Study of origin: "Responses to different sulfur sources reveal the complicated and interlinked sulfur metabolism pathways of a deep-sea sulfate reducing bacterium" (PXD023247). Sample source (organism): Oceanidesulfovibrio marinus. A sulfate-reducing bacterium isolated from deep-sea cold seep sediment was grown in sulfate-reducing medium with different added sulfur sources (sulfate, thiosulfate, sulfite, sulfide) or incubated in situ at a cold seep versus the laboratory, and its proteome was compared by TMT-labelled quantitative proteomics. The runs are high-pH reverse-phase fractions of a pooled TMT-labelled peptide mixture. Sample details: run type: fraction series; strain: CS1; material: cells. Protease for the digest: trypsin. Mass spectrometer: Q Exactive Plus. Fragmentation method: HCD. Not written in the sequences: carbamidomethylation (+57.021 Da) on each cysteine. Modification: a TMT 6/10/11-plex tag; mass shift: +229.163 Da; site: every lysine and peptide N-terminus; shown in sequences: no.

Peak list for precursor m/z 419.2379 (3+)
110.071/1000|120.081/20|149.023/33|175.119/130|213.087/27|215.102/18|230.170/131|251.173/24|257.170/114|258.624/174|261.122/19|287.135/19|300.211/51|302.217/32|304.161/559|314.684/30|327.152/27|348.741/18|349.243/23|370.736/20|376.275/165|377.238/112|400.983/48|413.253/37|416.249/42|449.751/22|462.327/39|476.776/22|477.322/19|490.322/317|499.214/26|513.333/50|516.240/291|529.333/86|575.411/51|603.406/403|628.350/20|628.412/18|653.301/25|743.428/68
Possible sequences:
1. FLLHPDER: 99%
Formula: C55[13C]4H91N14[15N]O15 | Precursor error: -0.4 ppm | Explained intensity: 79% | Cleavages seen: 6 of 7 | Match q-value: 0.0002 | Measured neutral mass: 1254.692 Da | Order not shown by the fragments: P5-D6
Ions assigned:
m/z 110.07: immonium H
m/z 304.16: y2
m/z 603.41: b3
m/z 490.32: b2
m/z 516.24: y4
m/z 258.62: y4 2+
m/z 230.17: cleaved tag
m/z 175.12: y1
m/z 377.24: b1
m/z 575.41: a3
m/z 462.33: a2
m/z 327.15: y5 2+
m/z 213.09: internal PD
m/z 499.21: y4-NH3
m/z 653.30: y5
m/z 349.24: a1
m/z 476.78: b6 2+
m/z 120.08: immonium F
m/z 370.74: b4 2+
m/z 628.35: p 2+
m/z 287.14: y2-NH3